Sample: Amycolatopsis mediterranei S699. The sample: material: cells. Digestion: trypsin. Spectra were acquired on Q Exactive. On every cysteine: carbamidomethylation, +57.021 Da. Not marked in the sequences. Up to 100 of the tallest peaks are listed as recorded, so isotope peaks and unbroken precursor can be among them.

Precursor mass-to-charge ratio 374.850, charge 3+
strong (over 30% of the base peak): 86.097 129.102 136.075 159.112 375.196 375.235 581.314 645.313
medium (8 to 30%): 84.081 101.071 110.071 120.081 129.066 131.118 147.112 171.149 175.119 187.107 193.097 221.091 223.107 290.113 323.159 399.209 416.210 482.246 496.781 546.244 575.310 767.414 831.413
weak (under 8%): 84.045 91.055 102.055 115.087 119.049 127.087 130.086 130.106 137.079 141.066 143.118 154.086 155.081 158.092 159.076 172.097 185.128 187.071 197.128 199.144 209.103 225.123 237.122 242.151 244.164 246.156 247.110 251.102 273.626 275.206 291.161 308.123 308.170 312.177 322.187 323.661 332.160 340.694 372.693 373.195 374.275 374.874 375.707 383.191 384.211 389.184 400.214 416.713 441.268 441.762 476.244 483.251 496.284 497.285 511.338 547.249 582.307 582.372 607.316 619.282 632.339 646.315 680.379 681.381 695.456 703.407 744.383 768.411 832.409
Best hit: AGYSVVM[+15.9949]SHR (99%)
Mods: oxidation on M7 | Calculated mass: 1121.5288 Da | Backbone bonds with an ion: 8 of 9 | Observed mass: 1121.528 Da
Peaks accounted for: 101.071 -> a2, 110.071 -> H immonium, 129.066 -> b2, 136.075 -> Y immonium, 137.079 -> Y immonium iso1, 158.092 -> y1-NH3, 175.119 -> y1, 273.626 -> y4^2, 290.113 -> GYS-H2O internal, 291.161 -> y5-CH4SO^2, 308.123 -> GYS internal, 312.177 -> y2, 323.159 -> y5^2, 323.661 -> y5^2 iso1, 340.694 -> y6-CH4SO^2, 372.693 -> y6^2, 373.195 -> y6^2 iso1, 384.211 -> y7-CH4SO^2, 399.209 -> y3, 400.214 -> y3 iso1, 416.210 -> y7^2, 416.713 -> y7^2 iso1, 482.246 -> y4-CH4SO, 483.251 -> y4-CH4SO iso1, 546.244 -> y4, 547.249 -> y4 iso1, 581.314 -> y5-CH4SO, 645.313 -> y5, 646.315 -> y5 iso1, 680.379 -> y6-CH4SO, 681.381 -> y6-CH4SO iso1, 744.383 -> y6, 767.414 -> y7-CH4SO, 768.411 -> y7-CH4SO iso1, 831.413 -> y7, 832.409 -> y7 iso1